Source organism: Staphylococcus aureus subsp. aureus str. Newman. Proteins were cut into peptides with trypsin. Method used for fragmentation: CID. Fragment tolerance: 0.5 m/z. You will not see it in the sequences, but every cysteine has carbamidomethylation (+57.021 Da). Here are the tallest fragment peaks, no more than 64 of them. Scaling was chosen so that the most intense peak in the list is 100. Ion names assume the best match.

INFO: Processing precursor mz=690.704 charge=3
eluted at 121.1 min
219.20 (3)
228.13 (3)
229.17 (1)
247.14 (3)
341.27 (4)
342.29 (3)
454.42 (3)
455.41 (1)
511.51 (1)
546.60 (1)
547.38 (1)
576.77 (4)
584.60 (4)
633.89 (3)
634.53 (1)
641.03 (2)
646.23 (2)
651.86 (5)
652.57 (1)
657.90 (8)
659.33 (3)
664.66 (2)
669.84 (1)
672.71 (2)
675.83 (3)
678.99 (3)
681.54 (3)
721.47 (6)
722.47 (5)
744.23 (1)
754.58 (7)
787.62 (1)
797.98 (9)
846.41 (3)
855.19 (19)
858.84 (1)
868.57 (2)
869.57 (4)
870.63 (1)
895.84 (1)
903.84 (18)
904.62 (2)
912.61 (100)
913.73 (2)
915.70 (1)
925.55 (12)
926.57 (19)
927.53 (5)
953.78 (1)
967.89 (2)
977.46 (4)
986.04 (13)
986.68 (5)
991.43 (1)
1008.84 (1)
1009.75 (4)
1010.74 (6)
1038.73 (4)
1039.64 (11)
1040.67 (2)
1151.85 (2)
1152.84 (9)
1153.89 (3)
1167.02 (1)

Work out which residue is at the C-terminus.
Lysine (K)

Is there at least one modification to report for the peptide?
Yes, it bears a heavy SILAC label on R17 and a heavy SILAC label on K18.

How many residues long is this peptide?
18 residues long.

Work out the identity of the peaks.
219.20 [a2], 247.14 [b2], 584.60 [y10++], 657.90 [y17+++], 681.54 [y12-H2O++], 754.58 [y13++], 797.98 [y14++], 855.19 [y15++], 912.61 [y16++], 986.04 [y17++]

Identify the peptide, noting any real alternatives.
* VFDNSQLVAEYAADIIR(+10)K(+8) (confidence 0.99)

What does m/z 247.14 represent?
What appears at m/z 247.14 is b2, namely the first 2 residues (VF), charge 1+.

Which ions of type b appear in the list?
b2.

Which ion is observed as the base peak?
Identity of m/z 912.61: y16++ - the last 16 residues (DNSQLVAEYAADIIRK), charge 2+.